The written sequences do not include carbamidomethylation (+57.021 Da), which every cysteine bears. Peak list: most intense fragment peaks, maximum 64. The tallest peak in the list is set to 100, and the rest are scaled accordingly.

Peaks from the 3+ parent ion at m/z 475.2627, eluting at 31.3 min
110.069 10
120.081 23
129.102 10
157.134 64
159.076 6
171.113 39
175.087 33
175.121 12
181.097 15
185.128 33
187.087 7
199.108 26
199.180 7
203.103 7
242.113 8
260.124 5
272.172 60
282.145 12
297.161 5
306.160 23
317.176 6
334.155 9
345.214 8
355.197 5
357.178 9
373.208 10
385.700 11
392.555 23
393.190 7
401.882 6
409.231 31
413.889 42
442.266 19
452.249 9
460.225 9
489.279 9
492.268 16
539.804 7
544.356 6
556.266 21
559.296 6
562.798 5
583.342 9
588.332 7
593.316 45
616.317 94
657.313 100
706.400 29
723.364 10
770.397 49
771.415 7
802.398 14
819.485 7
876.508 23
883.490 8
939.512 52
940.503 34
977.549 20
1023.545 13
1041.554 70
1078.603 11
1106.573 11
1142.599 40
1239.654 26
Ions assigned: 175.12 -> y1 +R; 272.17 -> y2 +P; 409.23 -> y3 +H; 556.27 -> y4 +M[+15.9949]; 657.31 -> y5 +T; 770.40 -> y6 +I; 385.70 -> y6++; 940.50 -> y8 +GL; 1041.55 -> y9 +T; 1142.60 -> y10 +T; 1239.65 -> y11 +P; 413.89 -> y11+++; 185.13 -> b2 +LA; 492.27 -> y4-CH4SO; 593.32 -> y5-CH4SO; 706.40 -> y6-CH4SO; 819.49 -> y7-CH4SO; 876.51 -> y8-CH4SO; 977.55 -> y9-CH4SO; 1023.55 -> y9-H2O; 1078.60 -> y10-CH4SO; 562.80 -> y10-H2O++; 157.13 -> a2; 159.08 -> int. TG; 171.11 -> int. GL; 181.10 -> int. PT-H2O; 199.11 -> int. PT; 203.10 -> int. TT; 242.11 -> int. TTG-H2O; 260.12 -> int. TTG; 357.18 -> int. PTTG; 373.21 -> int. TTGL; 583.34 -> int. PTTGLI; 110.07 -> imm. H
Peptide: LAPTTGLITM[+15.9949]HPR
Confidence: 99%
Calculated monoisotopic mass: 1422.7653 Da
Order taken from the database: L1-A2, G6-L7
Probable co-eluting peptide: FWGVNNGR/2 at m/z 475.23, with 334.16 -> b2; 460.23 -> y4; 559.30 -> y5; 616.32 -> y6; 802.40 -> y7

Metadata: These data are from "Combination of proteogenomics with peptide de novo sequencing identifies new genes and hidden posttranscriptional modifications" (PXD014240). Sample species: Sordaria macrospora. The digest was prepared with trypsin.